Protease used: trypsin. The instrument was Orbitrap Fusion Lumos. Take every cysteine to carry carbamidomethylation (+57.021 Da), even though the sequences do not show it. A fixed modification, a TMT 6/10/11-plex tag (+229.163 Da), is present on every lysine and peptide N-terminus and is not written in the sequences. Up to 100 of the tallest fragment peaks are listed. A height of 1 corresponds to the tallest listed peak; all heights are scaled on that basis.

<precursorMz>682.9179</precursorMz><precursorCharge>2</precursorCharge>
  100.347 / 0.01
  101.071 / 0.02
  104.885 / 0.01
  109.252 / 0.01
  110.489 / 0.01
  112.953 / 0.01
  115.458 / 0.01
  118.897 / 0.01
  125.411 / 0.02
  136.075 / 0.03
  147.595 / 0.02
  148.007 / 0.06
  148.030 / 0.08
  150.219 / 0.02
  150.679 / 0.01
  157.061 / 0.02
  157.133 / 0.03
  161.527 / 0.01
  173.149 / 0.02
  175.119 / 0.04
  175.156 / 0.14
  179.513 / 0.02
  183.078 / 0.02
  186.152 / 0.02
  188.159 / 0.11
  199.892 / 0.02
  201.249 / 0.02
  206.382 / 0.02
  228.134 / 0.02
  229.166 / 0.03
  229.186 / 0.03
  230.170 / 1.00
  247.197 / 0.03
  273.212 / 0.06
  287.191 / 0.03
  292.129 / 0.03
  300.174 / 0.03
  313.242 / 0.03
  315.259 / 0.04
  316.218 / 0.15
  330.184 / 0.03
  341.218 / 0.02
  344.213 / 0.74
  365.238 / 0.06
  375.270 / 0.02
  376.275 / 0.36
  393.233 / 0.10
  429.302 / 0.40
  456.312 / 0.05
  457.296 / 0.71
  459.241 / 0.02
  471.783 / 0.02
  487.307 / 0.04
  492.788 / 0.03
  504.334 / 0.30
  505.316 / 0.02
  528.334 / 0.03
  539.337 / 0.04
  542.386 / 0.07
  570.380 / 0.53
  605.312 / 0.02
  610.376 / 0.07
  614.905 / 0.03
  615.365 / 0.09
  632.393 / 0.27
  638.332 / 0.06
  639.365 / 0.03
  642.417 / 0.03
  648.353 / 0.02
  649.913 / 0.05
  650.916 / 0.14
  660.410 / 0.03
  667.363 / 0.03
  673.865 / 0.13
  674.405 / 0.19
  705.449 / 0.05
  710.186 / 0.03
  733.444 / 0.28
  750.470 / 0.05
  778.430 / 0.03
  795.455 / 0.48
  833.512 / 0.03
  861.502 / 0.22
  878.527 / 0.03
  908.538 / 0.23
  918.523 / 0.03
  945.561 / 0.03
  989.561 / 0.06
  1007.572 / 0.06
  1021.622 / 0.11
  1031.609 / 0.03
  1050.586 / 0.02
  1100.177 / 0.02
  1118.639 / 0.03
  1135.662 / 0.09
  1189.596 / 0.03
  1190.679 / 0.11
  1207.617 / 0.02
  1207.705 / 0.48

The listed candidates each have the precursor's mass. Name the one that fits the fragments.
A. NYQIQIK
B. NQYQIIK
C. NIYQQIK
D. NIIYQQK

D - NIIYQQK. The b and y ion matches total 4 for A, 4 for B, 6 for C and 12 for D.

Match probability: 99%
Peak assignments: {"y1": 376.275, "y2": 504.334, "y3": 632.393, "y4": 795.455, "y5": 908.538, "y6": 1021.622, "b1": 344.213, "b2": 457.296, "b3": 570.380, "b4": 733.444, "b5": 861.502, "b6": 989.561, "y2-NH3": 487.307, "y3-NH3": 615.365, "y4-NH3": 778.430, "a1": 316.218, "a2": 429.302, "a3": 542.386, "a4": 705.449, "a5": 833.512, "parent-NH3++": 674.405, "internal-YQ": 292.129, "imm(Q)": 101.071, "imm(Y)": 136.075, "tag ion": 230.170}